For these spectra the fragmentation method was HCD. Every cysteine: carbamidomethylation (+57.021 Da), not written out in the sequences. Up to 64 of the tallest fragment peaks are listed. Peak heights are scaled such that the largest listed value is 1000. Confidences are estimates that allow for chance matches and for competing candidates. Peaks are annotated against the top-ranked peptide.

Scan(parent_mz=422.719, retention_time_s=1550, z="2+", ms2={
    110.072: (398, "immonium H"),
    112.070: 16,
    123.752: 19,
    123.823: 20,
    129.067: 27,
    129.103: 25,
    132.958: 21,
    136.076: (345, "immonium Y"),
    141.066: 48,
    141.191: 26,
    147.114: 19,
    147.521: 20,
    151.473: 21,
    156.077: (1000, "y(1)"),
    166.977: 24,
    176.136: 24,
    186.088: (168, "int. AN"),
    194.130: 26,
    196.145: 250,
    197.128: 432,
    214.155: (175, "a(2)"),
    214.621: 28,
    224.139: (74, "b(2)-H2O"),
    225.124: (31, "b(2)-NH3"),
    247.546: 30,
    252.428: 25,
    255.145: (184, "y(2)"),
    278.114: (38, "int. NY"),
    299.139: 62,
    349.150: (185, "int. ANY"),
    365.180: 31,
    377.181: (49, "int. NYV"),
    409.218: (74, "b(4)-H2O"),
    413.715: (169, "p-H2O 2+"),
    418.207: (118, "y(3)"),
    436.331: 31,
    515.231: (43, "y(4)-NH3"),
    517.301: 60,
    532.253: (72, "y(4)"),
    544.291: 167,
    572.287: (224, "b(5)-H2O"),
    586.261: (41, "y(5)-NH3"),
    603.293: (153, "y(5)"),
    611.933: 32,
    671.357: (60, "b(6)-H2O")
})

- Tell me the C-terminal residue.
  It is histidine (H).

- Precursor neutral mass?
  Neutral mass = 2 × (m/z − 1.00728) = 843.423 Da.

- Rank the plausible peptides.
  QLANYVH
Est. probability: 99%
Not ruled out: none found

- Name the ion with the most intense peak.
  The peak at m/z 156.077 comes from y(1), that is, the last residue (H), charge 1+.

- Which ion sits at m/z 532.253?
  The peak at m/z 532.253 is the ion y(4), which here means the last 4 residues (NYVH), charge 1+.

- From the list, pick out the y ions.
  y1, y2, y3, y4 and y5.